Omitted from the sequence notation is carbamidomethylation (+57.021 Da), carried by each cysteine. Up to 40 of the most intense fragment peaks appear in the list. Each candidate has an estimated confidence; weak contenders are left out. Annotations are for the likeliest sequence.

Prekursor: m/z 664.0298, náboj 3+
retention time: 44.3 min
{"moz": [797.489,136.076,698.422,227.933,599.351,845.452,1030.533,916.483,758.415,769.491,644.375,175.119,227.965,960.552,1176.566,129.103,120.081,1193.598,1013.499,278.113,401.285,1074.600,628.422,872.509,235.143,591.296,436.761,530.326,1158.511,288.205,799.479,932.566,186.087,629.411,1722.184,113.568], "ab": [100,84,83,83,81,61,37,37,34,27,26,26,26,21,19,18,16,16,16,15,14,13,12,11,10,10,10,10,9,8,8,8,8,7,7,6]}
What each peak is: {"175.119": "y1 +R", "288.205": "y2 +I", "401.285": "y3 +L", "530.326": "y4 +E", "644.375": "y5 +N", "758.415": "y6 +N", "845.452": "y7 +S", "916.483": "y8 +A", "1030.533": "y9 +N", "1193.598": "y10 +Y", "599.351": "b5", "698.422": "b6 +V", "797.489": "b7 +V", "960.552": "b8 +Y", "1074.600": "b9 +N", "1013.499": "y9-NH3", "1176.566": "y10-NH3", "769.491": "a7", "186.087": "int NA", "278.113": "int YN", "136.076": "Imm-Y"}
Top hit: TRIIDVVYNASNNELIR (confident)
PTMs: none | Theoretical neutral mass: 1989.0643 Da | Error: +1.6 ppm | Backbone bonds with an ion: 12 of 16 | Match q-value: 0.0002 | Protein match: 40S ribosomal protein S8 (Rps8, G5ARV4) | Organism: Heterocephalus glaber | Measured neutral mass: 1989.068 Da | Residues the ladder does not order: T1-D5

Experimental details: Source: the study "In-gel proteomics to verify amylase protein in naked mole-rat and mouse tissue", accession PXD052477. Species listed for the study: Mus musculus and Heterocephalus glaber. Conditions of this sample: extract: in-gel tryptic digest. For digestion, trypsin was used. Mass spectrometer Orbitrap Exploris 480, fragmentation HCD.